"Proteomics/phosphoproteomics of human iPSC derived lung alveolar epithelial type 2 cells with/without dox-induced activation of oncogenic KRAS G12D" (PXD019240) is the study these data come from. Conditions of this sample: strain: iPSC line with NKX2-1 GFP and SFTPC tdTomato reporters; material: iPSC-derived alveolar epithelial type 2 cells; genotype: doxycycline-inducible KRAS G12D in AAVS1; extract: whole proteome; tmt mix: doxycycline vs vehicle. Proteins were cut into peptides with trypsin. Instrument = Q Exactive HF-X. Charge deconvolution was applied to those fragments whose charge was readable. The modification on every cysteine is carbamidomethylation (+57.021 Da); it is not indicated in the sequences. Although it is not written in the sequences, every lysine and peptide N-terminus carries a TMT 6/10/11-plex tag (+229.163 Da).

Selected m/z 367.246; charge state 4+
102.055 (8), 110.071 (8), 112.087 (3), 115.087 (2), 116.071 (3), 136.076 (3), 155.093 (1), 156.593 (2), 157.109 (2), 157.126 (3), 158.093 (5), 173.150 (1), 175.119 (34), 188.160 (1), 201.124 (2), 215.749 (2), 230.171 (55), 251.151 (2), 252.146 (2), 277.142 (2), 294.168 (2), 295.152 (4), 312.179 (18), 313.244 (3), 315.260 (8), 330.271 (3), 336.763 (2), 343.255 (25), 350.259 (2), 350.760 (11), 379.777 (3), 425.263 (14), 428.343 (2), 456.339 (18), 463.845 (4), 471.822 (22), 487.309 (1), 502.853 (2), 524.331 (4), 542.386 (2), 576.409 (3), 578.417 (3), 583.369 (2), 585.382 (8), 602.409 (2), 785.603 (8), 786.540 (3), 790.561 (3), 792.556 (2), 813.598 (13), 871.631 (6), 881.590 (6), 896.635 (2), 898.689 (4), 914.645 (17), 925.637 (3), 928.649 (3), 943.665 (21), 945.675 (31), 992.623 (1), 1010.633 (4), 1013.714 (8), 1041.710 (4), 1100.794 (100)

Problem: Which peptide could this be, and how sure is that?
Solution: {"IIEKVIHR": "99%"}

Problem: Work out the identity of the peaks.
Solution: y1 175.119, y2 312.179, y2++ 156.593, y3 425.263, y4 524.331, y5 881.590, y6 1010.633, b1 343.255, b2 456.339, b3 585.382, b4++ 471.822, b5 1041.710, y1-H2O 157.109, y1-NH3 158.093, y2-H2O 294.168, y2-NH3 295.152, y6-H2O 992.623, a1 315.260, a2 428.343, a5 1013.714, imm. E 102.055, imm. H 110.071, imm. R-NH3 112.087, intact tag 230.171

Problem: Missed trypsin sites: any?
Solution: missed=1; after K4.

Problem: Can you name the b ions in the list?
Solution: b1, b2, b3, b4 and b5.

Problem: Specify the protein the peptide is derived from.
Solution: DNA replication licensing factor MCM6 (MCM6, Q14566), residues 772 to 779.